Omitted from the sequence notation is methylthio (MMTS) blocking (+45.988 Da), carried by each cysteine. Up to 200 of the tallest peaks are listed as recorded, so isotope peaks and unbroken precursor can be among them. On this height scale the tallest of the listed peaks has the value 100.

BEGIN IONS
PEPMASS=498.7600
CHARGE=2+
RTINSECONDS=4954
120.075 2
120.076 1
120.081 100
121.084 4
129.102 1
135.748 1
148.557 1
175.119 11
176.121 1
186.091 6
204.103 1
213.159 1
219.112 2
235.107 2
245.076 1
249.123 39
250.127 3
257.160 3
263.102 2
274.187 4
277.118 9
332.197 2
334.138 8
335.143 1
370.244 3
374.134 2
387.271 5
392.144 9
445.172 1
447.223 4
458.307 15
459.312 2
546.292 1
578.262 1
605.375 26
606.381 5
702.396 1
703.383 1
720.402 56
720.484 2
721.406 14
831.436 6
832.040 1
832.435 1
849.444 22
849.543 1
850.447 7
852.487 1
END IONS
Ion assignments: imm. F (120.081); imm. F isotope (121.084); y(1) (175.119); y(1) isotope (176.121); LV internal (213.159); FA internal (219.112); DF-CO internal (235.107); ED internal (245.076); a(2) (249.123); a(2) isotope (250.127); y(2)-NH3 (257.160); DF internal (263.102); y(2) (274.187); b(2) (277.118); FAL internal (332.197); DFA internal (334.138); DFA internal isotope (335.143); y(3)-NH3 (370.244); b(3)-H2O (374.134); y(3) (387.271); b(3) (392.144); DFAL internal (447.223); y(4) (458.307); y(4) isotope (459.312); y(5) (605.375); y(5) isotope (606.381); y(6)-H2O (702.396); y(6)-NH3 (703.383); y(6) (720.402); y(6) isotope (721.406); y(7)-H2O (831.436); y(7)-H2O isotope (832.435); y(7) (849.444); y(7) isotope (850.447)
Suggested sequence: FEDFALVR
Match confidence: secure
Modifications: none
Monoisotopic mass: 995.5076 Da
Mass error: -2.2 ppm
Bond coverage: 7 of 7
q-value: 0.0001
Measured neutral mass: 995.505 Da
Order taken from the database: none

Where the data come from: Sampled organism(s): Marchantia polymorpha. Digestion: trypsin. Setup: Orbitrap Exploris 480, HCD.